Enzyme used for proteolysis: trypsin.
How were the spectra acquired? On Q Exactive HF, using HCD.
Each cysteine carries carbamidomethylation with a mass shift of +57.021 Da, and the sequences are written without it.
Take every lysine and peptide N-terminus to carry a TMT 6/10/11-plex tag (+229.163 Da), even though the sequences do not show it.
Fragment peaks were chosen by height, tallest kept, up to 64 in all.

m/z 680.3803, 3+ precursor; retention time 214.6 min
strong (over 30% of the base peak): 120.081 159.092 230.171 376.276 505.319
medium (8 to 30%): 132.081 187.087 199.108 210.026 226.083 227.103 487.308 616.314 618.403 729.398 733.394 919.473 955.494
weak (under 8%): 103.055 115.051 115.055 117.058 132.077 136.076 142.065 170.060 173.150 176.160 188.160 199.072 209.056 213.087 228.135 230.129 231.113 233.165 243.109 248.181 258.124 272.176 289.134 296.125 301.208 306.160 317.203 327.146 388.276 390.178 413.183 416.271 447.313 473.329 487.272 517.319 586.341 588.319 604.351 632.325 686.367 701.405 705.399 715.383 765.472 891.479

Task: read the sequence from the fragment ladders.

The 3+ precursor at m/z 680.3803 corresponds to a neutral mass of 2038.119 Da.

Beginning at water plus a proton (19.018), read the y ions from the C-terminus:
y1 376.276: +357.258 = K(+229.16)
y2 505.319: +129.043 = E
y3 618.403: +113.084 = L/I
y4 765.472: +147.069 = F
Going from the last y ion to the whole peptide (MH+): 1273.65 = residues not identified by this step

Reading from the N-terminal end, the b series starts at a proton (1.007):
b1 317.203: +316.196 = S with the terminal +229.16
b2 416.271: +99.068 = V
b3 517.319: +101.048 = T
b4 604.351: +87.032 = S
b5 733.394: +129.043 = E
b6 919.473: +186.079 = W

Across the two ladders, b 919.473 to the complement of y 765.472: 355.19 = residues not identified by this step

Putting the steps together: SVTSEW[gap 355.19]FLEK. This is not a full sequence. Read L as L or I.

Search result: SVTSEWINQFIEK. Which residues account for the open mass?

The gap of 355.19 is INQ, calculated 355.186.
Calculated mass 2038.114 Da; observed 2038.119 Da.

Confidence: 99%
Fragment assignments: 376.276 = y1, 505.319 = y2, 618.403 = y3, 765.472 = y4, 317.203 = b1, 416.271 = b2, 517.319 = b3, 604.351 = b4, 733.394 = b5, 919.473 = b6, 487.308 = y2-H2O, 586.341 = b4-H2O, 715.383 = b5-H2O, 388.276 = a2, 705.399 = a5, 891.479 = a6, 228.135 = internal-IN, 243.109 = internal-NQ, 390.178 = internal-NQF, 120.081 = Imm-F, 159.092 = Imm-W, 230.171 = tag ion